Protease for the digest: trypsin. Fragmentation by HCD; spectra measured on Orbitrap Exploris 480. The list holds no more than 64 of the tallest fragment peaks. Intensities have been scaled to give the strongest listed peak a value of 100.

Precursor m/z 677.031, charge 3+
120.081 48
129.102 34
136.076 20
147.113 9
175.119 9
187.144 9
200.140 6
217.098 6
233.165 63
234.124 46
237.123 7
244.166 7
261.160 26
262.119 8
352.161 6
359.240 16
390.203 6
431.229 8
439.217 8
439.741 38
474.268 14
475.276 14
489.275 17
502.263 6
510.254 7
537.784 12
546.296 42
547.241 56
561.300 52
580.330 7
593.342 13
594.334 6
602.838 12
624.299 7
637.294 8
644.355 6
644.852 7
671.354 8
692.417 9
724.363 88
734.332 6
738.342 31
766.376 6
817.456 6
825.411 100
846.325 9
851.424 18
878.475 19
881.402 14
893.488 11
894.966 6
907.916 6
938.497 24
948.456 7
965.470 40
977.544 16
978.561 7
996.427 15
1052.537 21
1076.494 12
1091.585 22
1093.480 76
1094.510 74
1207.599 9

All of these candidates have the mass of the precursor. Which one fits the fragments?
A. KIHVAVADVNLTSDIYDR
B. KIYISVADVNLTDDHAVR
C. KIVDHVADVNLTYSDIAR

The answer is C, KIVDHVADVNLTYSDIAR. Ion types: b and y; matched: 1 for A, 1 for B and 16 for C.

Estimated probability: 99%
Ions assigned: {"825.411": "y7", "724.363": "y6", "561.300": "y5", "546.296": "b10 2+", "439.741": "b8 2+", "938.497": "y8", "1091.585": "b10", "1052.537": "y9", "136.076": "imm. Y", "878.475": "b8", "489.275": "b9 2+", "359.240": "y3", "977.544": "b9", "474.268": "y4", "593.342": "b5", "602.838": "b11 2+", "537.784": "b10-NH3 2+", "175.119": "y1", "431.229": "b8-NH3 2+", "671.354": "prec-NH3 3+", "644.852": "b12-NH3 2+", "644.355": "b12-H2O 2+", "352.161": "int(VDH)"}
Probably co-isolated: NFPDFEQNDTK, 2+, precursor 677.80. Ions: y1 147.113, b2 262.119, y6 734.332, y7 881.402, y8 996.427, y9 1093.480